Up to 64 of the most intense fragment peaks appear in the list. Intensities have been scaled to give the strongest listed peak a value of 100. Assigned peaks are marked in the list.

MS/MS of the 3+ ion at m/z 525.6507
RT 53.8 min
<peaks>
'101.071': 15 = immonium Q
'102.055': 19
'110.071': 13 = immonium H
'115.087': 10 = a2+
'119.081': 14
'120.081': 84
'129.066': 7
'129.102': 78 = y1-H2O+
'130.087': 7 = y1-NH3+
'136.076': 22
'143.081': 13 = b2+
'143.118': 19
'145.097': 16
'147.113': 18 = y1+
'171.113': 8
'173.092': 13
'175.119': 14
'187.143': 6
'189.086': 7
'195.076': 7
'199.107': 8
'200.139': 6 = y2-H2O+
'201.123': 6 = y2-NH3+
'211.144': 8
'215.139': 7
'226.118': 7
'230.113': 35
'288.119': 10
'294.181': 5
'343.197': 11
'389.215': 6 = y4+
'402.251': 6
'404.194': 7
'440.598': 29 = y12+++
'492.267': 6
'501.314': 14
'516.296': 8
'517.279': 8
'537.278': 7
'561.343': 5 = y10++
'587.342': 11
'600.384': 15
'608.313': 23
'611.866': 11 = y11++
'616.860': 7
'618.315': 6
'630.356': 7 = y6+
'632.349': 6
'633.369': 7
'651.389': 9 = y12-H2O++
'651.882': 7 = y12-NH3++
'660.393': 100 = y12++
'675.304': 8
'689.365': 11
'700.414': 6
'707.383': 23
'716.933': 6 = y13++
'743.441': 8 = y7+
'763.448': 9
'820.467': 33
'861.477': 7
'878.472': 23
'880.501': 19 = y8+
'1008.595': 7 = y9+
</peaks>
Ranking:
1. AAIPTIKHLIQNGAK	99%
Formula: C71H123N21O19 | Monoisotopic mass: 1573.9304 Da | Share of listed intensity explained: 40% | Cleavages seen: 10 of 14 | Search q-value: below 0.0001

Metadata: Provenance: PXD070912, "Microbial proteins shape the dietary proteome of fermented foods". The sample: material: tempeh; extract: SDS lysate, S-Trap tryptic peptides. The proteins underwent trypsin digestion. Setup: Orbitrap Exploris 480, HCD.